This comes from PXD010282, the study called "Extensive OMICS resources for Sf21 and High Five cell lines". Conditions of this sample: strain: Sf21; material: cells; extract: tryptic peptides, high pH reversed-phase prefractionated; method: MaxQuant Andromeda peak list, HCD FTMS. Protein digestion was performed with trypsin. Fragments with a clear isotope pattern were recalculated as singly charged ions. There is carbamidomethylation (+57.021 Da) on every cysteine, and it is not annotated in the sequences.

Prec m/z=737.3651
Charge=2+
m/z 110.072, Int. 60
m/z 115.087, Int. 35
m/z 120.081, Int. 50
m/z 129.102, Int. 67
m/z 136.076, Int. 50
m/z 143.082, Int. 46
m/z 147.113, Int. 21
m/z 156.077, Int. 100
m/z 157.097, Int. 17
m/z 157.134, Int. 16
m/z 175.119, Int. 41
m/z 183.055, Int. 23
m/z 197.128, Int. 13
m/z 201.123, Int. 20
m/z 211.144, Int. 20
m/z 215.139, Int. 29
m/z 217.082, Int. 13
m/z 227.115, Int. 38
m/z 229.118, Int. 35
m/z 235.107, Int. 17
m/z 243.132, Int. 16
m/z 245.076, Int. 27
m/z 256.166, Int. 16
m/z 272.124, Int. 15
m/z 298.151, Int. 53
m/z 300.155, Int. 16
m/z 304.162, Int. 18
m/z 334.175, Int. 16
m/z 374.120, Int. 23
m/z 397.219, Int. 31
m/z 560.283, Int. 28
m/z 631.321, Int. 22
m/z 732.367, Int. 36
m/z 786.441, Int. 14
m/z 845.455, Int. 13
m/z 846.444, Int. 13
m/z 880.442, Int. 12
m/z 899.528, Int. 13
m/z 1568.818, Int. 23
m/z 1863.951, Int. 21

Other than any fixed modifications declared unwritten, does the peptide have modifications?
Nope.

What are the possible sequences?
AALDEELTAYVAAH (99%)

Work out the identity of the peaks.
mz,ion
110.07,H immonium
115.09,a2
136.08,Y immonium
143.08,b2
156.08,y1
197.13,int. LT-H2O
201.12,int. LD-CO
215.14,int. LT
217.08,int. DE-CO
227.12,y2
229.12,int. LD
235.11,int. AY
243.13,int. EL
245.08,int. DE
256.17,b3
298.15,y3
300.16,int. ALD
334.18,int. AYV
374.12,int. DEE
397.22,y4
560.28,y5
631.32,y6
732.37,y7
845.46,y8

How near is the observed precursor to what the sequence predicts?
The error is +0.6 ppm relative to the theoretical m/z of 737.3646.